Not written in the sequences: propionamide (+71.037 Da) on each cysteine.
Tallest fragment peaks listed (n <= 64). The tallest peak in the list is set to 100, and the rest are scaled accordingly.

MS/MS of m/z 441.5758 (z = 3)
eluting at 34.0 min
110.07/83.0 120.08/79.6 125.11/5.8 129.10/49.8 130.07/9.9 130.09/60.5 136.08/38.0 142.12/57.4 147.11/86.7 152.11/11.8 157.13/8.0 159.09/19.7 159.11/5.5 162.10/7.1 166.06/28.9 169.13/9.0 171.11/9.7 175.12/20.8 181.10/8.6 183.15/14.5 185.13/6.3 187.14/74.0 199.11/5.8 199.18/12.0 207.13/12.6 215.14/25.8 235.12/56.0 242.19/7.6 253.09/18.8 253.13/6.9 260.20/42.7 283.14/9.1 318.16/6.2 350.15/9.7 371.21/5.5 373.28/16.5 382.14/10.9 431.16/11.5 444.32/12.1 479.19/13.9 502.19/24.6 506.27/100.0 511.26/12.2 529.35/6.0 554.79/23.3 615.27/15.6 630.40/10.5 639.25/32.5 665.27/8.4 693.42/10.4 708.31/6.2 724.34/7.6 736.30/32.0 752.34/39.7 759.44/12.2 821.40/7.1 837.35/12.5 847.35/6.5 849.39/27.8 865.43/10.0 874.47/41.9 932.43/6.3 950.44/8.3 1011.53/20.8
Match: ITPHDEWALIK
Probability correct: 99%
Modified residues: none
Formula: C62H95N15O17
Bonds covered: 9 of 10
Precursor neutral mass: 1321.706 Da
Interpreted peaks:
imm H: 110.07
y1-H2O: 129.10
y1-NH3: 130.09
y1: 147.11
internal-AL-CO: 157.13
imm W: 159.09
internal-TP-CO: 171.11
internal-TP-H2O: 181.10
internal-AL: 185.13
y3²⁺: 187.14
internal-TP: 199.11
internal-PH-CO: 207.13
b2: 215.14
internal-PH: 235.12
y2-H2O: 242.19
internal-HD: 253.09
y2: 260.20
internal-PHD: 350.15
internal-WAL: 371.21
y3: 373.28
internal-HDE: 382.14
internal-DEW: 431.16
y4: 444.32
internal-PHDE: 479.19
internal-DEWA: 502.19
y8²⁺: 506.27
y9²⁺: 554.79
y5: 630.40
internal-PHDEW: 665.27
internal-PHDEWA: 736.30
y6: 759.44
y7: 874.47
b8-H2O: 932.43
b8: 950.44
y8: 1011.53

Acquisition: The protein sample was treated with trypsin for digestion. Spectra from Q Exactive.